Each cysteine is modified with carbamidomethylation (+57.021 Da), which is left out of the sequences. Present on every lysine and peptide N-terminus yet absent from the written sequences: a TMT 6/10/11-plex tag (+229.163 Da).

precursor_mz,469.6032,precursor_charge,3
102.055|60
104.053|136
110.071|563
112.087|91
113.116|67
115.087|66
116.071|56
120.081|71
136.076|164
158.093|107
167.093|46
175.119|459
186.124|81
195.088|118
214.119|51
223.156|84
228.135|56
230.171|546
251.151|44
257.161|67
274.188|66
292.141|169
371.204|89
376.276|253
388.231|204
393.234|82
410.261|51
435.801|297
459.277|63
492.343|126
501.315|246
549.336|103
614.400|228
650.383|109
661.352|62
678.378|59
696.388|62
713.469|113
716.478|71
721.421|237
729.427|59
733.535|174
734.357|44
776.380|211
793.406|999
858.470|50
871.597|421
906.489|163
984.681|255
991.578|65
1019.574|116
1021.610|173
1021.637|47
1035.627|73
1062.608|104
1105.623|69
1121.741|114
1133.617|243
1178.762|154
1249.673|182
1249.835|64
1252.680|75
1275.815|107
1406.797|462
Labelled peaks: 175.119 [y1 +R], 274.188 [y2 +V], 388.231 [y3 +N], 501.315 [y4 +I], 614.400 [y5 +I], 729.427 [y6 +D], 858.470 [y7 +E], 393.234 [b1 +Y], 549.336 [b2 +R], 678.378 [b3 +E], 793.406 [b4 +D], 906.489 [b5 +I], 1019.574 [b6 +I], 1133.617 [b7 +N], 158.093 [y1-NH3], 257.161 [y2-NH3], 371.204 [y3-NH3], 661.352 [b3-NH3], 776.380 [b4-NH3], 650.383 [a3], 991.578 [a6], 1105.623 [a7], 1406.797 [precursor], 102.055 [imm. E], 112.087 [imm. R-NH3], 136.076 [imm. Y], 230.171 [intact tag]
Likeliest peptide: YREDIINVR (prob. 99%)
Monoisotopic mass: 1405.7881 Da
Mass error: -0.2 ppm
Share of listed intensity explained: 52%
Protein's organism: Homo sapiens
Order not shown by the fragments: none

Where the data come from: Source species: Homo sapiens. The sample: strain: iPSC line with NKX2-1 GFP and SFTPC tdTomato reporters; material: iPSC-derived alveolar epithelial type 2 cells; genotype: doxycycline-inducible KRAS G12D in AAVS1; extract: whole proteome; tmt mix: doxycycline vs vehicle. The digest was prepared with trypsin. The measurements were made on Q Exactive HF-X. Charge deconvolution was applied to those fragments whose charge was readable.